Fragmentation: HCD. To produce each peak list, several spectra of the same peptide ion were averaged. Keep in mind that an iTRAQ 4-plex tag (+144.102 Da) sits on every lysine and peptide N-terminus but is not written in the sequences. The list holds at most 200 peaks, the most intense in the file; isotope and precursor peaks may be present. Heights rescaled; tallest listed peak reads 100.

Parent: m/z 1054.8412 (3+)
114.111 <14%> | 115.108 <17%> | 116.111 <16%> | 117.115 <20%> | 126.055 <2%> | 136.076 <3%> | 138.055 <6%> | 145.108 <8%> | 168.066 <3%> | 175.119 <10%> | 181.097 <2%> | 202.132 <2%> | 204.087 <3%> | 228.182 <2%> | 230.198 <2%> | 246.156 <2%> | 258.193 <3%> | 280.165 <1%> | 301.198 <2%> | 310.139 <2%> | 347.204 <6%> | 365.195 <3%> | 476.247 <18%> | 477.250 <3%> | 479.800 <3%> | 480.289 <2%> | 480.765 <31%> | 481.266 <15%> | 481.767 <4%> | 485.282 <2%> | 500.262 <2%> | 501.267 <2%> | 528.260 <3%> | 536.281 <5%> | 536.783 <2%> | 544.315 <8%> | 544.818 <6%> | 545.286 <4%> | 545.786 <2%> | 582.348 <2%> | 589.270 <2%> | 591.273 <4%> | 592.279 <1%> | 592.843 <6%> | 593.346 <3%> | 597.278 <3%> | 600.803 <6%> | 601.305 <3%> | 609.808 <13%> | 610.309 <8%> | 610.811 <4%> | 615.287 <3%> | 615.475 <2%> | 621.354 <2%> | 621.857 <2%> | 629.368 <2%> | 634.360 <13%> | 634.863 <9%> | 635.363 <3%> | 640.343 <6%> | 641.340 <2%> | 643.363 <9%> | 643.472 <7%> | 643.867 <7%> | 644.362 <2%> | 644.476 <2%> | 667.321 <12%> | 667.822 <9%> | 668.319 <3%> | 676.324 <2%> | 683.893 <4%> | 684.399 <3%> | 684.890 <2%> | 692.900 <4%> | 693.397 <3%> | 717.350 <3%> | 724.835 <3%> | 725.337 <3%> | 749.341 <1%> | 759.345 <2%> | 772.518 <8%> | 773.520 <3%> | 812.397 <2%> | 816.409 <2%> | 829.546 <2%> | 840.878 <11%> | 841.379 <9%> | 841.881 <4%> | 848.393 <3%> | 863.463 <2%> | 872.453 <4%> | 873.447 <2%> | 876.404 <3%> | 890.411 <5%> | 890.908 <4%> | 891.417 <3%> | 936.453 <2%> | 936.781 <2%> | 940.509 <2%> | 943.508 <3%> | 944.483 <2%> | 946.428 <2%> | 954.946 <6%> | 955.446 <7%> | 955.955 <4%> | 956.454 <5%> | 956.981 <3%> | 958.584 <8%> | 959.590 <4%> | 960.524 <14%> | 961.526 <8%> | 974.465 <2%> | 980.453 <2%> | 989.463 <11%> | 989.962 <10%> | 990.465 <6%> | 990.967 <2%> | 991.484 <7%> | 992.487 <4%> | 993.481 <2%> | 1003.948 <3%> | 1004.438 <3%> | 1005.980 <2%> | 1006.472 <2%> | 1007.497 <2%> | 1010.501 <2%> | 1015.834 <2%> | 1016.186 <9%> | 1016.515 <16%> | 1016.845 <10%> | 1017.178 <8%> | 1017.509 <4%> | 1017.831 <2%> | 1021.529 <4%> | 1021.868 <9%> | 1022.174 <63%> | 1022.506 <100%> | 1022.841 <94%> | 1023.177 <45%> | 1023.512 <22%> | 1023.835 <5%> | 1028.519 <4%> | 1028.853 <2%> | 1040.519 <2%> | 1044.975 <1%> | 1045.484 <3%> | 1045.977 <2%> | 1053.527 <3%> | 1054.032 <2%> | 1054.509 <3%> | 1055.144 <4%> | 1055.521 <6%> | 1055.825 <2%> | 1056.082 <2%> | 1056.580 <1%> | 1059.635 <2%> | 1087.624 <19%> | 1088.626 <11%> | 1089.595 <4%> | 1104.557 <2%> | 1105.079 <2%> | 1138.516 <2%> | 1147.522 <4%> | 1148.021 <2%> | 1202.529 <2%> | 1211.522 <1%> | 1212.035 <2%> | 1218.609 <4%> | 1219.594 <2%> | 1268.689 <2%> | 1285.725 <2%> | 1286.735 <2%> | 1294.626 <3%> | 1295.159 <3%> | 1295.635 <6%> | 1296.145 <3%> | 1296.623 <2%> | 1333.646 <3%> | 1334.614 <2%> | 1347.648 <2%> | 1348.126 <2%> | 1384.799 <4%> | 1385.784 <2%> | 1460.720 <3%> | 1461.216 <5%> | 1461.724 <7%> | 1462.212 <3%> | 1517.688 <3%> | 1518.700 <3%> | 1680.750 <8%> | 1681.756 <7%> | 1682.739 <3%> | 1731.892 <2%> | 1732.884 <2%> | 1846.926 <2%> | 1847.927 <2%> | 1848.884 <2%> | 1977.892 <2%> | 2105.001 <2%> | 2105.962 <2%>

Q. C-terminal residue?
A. R, that is, arginine.

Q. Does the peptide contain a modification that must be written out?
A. Yes (phosphorylation on S12).

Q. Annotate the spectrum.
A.
175.119	y1 +R
246.156	y2 +A
347.204	y3 +T
476.247	y4 +E
591.273	y5 +D
863.463	y6 +K
960.524	y7 +P
480.765	y7 2+
545.286	y8 2+ +E
1218.609	y9 +E
609.808	y9 2+
1333.646	y10 +D
667.321	y10 2+
724.835	y11 2+ +D
258.193	b1 +L
643.472	b3 +LK
772.518	b4 +E
829.546	b5 +G
958.584	b6 +E
1087.624	b7 +E
544.315	b7 2+
592.843	b8 2+ +P
1285.725	b9 +T
643.363	b9 2+
1384.799	b10 +V
692.900	b10 2+
536.281	y8-H2O 2+
600.803	y9-H2O 2+
1517.688	y12-H3PO4
759.345	y12-H3PO4 2+
1680.750	y13-H3PO4
840.878	y13-H3PO4 2+
890.411	y14-H3PO4 2+
989.463	y16-H3PO4 2+
1268.689	b9-NH3
634.360	b9-H2O 2+
683.893	b10-H2O 2+
1731.892	b13-H3PO4
1846.926	b14-H3PO4
2105.001	b16-H3PO4
1295.159	b19-H3PO4 2+
230.198	a1
615.475	a3
1059.635	a7
1022.174	precursor-H3PO4 3+
485.282	internal PKD
136.076	immonium Y
145.108	intact tag
114.111	tag reporter
115.108	tag reporter
116.111	tag reporter
117.115	tag reporter
477.250	y4 13C
481.266	y7 2+ 13C
481.767	y7 2+ 13C2
536.783	y8-H2O 2+ 13C
544.818	b7 2+ 13C
545.786	y8 2+ 13C
592.279	y5 13C
593.346	b8 2+ 13C
601.305	y9-H2O 2+ 13C
610.309	y9 2+ 13C
610.811	y9 2+ 13C2
634.863	b9-H2O 2+ 13C
635.363	b9-H2O 2+ 13C2
643.867	b9 2+ 13C
644.362	b9 2+ 13C2
644.476	b3 13C
667.822	y10 2+ 13C
668.319	y10 2+ 13C2
684.399	b10-H2O 2+ 13C
684.890	b10-H2O 2+ 13C2
693.397	b10 2+ 13C
725.337	y11 2+ 13C
773.520	b4 13C
841.379	y13-H3PO4 2+ 13C
841.881	y13-H3PO4 2+ 13C2
890.908	y14-H3PO4 2+ 13C
891.417	y14-H3PO4 2+ 13C2
959.590	b6 13C
961.526	y7 13C
989.962	y16-H3PO4 2+ 13C
990.465	y16-H3PO4 2+ 13C2
990.967	y16-H3PO4 2+ 13C3
1022.506	precursor-H3PO4 3+ 13C
1022.841	precursor-H3PO4 3+ 13C2
1023.177	precursor-H3PO4 3+ 13C3
1088.626	b7 13C
1219.594	y9 13C
1286.735	b9 13C
1385.784	b10 13C
1518.700	y12-H3PO4 13C
1681.756	y13-H3PO4 13C
1682.739	y13-H3PO4 13C2
1732.884	b13-H3PO4 13C
1847.927	b14-H3PO4 13C

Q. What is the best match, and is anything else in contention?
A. LLKEGEEPTVYS(+79.97)DDEEPKDETAR
Confidence: 99%
Lower-ranked matches: none found

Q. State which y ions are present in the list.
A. y1, y2, y3, y4, y5, y6, y7, y8, y9, y10 and y11.

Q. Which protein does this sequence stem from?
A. Membrane-associated progesterone receptor component 1 (Pgrmc1, O55022), residues 170 to 192.